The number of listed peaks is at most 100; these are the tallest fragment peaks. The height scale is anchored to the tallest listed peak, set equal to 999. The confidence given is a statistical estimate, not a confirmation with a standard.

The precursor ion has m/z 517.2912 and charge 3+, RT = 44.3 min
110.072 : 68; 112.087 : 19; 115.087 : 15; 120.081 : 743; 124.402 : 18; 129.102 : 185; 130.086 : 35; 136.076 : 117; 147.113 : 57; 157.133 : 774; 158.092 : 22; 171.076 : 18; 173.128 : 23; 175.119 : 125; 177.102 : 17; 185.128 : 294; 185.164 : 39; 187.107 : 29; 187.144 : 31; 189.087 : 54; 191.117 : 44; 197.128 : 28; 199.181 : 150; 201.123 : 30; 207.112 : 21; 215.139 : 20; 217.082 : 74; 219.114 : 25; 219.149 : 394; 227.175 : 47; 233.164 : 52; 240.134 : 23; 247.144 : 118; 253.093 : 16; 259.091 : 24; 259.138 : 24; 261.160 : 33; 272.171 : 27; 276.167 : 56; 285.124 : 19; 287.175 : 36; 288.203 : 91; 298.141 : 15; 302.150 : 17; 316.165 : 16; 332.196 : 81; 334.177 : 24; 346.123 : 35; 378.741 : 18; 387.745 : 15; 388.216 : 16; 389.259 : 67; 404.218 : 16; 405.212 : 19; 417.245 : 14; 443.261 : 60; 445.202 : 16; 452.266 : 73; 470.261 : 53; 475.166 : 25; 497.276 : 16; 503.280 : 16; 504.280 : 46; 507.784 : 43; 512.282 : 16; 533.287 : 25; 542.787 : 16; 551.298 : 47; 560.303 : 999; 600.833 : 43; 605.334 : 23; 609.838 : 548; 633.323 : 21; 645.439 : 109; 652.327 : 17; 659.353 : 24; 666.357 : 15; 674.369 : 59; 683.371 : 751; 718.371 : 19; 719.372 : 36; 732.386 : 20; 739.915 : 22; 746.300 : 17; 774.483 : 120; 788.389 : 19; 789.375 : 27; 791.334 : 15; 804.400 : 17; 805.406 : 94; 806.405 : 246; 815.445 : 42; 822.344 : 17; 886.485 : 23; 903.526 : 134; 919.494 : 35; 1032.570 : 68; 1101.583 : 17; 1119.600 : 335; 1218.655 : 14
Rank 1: ALFVSEEEKKLTR (99%)
Molecular formula: C69H116N18O22; Explained intensity: 75%; Measured neutral mass: 1548.852 Da
Matched peaks: 112.087 = immonium R-NH3, 120.081 = immonium F, 157.133 = a2, 158.092 = y1-NH3, 175.119 = y1, 185.128 = b2, 187.107 = int. VS, 187.144 = int. LT-CO, 189.087 = int. SE-CO, 197.128 = int. LT-H2O, 215.139 = int. LT, 217.082 = int. SE, 219.149 = int. FV-CO, 233.164 = int. LF-CO, 247.144 = int. FV, 259.091 = int. EE, 259.138 = y2-NH3, 261.160 = int. LF, 276.167 = y2, 316.165 = int. FVS-H2O, 332.196 = b3, 334.177 = int. FVS, 346.123 = int. SEE, 378.741 = y6-H2O^2+, 387.745 = y6^2+, 443.261 = y7-H2O^2+, 452.266 = y7^2+, 475.166 = int. SEEE, 507.784 = y8-H2O^2+, 551.298 = y9-H2O^2+, 560.303 = y9^2+, 600.833 = y10-H2O^2+, 609.838 = y10^2+, 645.439 = y5, 674.369 = y11-H2O^2+, 683.371 = y11^2+, 739.915 = y12^2+, 774.483 = y6, 903.526 = y7, 1032.570 = y8, 1101.583 = y9-H2O, 1119.600 = y9

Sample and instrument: Source organism: Homo sapiens. Experimental condition: material: healthy skin; clinical group: healthy volunteer. The digest was prepared with trypsin. These are HCD spectra acquired on Q Exactive.